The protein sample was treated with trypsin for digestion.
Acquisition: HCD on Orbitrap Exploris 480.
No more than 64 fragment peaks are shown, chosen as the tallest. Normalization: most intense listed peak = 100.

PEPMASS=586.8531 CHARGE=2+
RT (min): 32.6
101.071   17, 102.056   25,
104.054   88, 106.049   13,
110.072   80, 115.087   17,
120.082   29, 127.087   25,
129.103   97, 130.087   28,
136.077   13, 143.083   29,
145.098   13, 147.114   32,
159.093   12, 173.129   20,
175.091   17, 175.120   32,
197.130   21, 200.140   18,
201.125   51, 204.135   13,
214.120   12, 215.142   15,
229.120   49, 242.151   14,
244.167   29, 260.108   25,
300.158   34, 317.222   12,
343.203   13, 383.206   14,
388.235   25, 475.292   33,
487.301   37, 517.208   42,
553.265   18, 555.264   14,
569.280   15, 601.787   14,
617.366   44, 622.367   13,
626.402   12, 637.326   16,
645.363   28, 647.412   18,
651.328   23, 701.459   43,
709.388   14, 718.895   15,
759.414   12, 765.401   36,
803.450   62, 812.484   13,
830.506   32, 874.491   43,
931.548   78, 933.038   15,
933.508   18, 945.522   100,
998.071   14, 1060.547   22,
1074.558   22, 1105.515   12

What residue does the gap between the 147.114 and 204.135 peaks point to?
With a residue mass of 57.021, glycine (G) matches the gap of 57.021.

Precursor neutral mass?
Applying (m/z − 1.00728) × 2 yields 1171.692 Da.

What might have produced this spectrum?
AAVTEIISALGK
ID confidence: secure

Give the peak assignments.
147.114 y1, 204.135 y2, 317.222 y3, 475.292 y5, 701.459 y7, 830.506 y8, 931.548 y9, 143.083 b2, 242.151 b3, 343.203 b4, 129.103 y1-H2O, 130.087 y1-NH3, 812.484 y8-H2O, 115.087 a2, 102.056 imm(E)
Probably co-isolated: VEAAWSELLR [z=2] - 175.120 y1, 229.120 b2, 300.158 b3, 617.366 y5, 803.450 y6, 945.522 y8, 1074.558 y9